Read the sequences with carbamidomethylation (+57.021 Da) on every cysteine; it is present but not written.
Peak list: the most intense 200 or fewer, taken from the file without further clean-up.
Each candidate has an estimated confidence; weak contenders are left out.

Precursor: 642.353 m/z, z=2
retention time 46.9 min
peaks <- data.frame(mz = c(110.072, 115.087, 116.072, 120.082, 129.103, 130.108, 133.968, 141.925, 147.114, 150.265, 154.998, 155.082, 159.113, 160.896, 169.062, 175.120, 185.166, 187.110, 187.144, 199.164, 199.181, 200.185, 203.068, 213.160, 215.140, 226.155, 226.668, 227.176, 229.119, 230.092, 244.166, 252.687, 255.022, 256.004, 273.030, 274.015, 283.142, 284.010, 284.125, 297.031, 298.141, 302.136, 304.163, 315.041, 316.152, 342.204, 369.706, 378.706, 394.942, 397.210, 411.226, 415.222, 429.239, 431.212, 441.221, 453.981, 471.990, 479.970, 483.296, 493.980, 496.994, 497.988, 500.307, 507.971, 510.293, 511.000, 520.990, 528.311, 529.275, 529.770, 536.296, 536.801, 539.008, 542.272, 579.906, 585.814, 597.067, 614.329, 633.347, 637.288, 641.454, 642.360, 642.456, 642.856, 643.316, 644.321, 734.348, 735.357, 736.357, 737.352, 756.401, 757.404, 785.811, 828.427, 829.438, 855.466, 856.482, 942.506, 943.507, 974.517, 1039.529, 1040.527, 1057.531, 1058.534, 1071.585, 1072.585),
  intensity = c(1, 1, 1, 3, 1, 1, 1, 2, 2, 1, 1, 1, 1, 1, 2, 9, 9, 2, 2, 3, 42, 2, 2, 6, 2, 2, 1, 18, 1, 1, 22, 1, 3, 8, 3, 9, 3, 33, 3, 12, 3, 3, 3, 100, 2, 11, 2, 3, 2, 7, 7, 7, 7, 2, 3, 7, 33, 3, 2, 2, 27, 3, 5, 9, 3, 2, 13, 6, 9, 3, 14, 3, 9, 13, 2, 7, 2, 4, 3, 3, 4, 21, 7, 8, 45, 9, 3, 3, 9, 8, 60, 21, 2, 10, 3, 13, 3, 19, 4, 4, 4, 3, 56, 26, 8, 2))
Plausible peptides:
1) LLDSVLTTHER (almost certain, 99%)
Modified residues: none | Molecular formula: C55H94N16O19 | Intensity explained: 44% | From protein: Large ribosomal subunit protein mL48 (MRPL48, Q96GC5) | Species: Homo sapiens | Precursor neutral mass: 1282.691 Da | Residues whose order the peaks leave open: L6-T7
Annotation:
m/z 756.401: y6
m/z 1057.531: y9
m/z 199.181: a2
m/z 1058.534: y9 isotope
m/z 642.360: precursor(2+)
m/z 757.404: y6 isotope
m/z 942.506: y8
m/z 227.176: b2
m/z 855.466: y7
m/z 542.272: y4
m/z 342.204: b3
m/z 175.120: y1
m/z 529.275: y9(2+)
m/z 642.856: precursor(2+) isotope
m/z 429.239: b4
m/z 415.222: internal-LDSV
m/z 585.814: y10(2+)
m/z 411.226: b4-18
m/z 528.311: b5
m/z 500.307: a5
m/z 1039.529: y9-18
m/z 943.507: y8 isotope
m/z 298.141: internal-LDS-18
m/z 302.136: internal-DSV
m/z 284.125: internal-DSV-18
m/z 1040.527: y9-18 isotope
m/z 633.347: precursor-18(2+)
m/z 441.221: y3
m/z 378.706: y6(2+)
m/z 304.163: y2
m/z 510.293: b5-18
m/z 316.152: internal-LDS
m/z 369.706: y6-18(2+)
m/z 200.185: a2 isotope
m/z 110.072: immonium H

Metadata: The sample was sourced from Homo sapiens. For these spectra the fragmentation method was HCD.